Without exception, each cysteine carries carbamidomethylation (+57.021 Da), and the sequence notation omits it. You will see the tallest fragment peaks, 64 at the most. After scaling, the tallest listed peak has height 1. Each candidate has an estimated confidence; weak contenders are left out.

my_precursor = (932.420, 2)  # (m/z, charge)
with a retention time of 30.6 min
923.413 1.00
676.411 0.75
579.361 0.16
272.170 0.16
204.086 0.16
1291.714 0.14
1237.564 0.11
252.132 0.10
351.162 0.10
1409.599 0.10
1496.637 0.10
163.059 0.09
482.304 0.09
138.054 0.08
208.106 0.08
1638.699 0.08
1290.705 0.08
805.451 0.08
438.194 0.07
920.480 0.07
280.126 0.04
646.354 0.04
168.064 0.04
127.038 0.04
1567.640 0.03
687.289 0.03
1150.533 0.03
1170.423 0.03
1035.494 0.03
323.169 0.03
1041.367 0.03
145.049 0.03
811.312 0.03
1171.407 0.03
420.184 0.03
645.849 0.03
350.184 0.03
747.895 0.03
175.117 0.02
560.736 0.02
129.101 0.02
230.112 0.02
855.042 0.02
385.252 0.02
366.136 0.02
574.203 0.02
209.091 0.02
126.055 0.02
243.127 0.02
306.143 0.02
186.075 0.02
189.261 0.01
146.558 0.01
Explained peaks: 923.41 precursor-H2O++, 676.41 y6, 579.36 y5, 272.17 y2, 1237.56 y11, 351.16 b4-NH3, 1409.60 y13, 1496.64 y14, 482.30 y4, 208.11 b2-H2O, 1638.70 y16, 805.45 y7, 438.19 b5-NH3, 920.48 y8, 280.13 b3-NH3, 1150.53 y10, 1170.42 b12-H2O, 1035.49 y9, 1041.37 b11-H2O, 811.31 b9-H2O, 1171.41 b12-NH3, 350.18 b4-H2O, 175.12 y1, 230.11 internal AAS, 385.25 y3, 209.09 b2-NH3
Match: QPAASGDSDDDEPPPLPR
Reliability: 0.99
Molecular formula: C77H118N22O32 | Calculated mass: 1862.8282 Da | Intensity explained: 74% | Backbone bonds with an ion: 14 of 17 | From protein: Membrane-associated progesterone receptor component 1 (PGRMC1, O00264) | Protein positions: 50-67 | Taxon: Homo sapiens | Neutral mass: 1862.825 Da

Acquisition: The sample originates from Homo sapiens. Fragment ions were generated by HCD.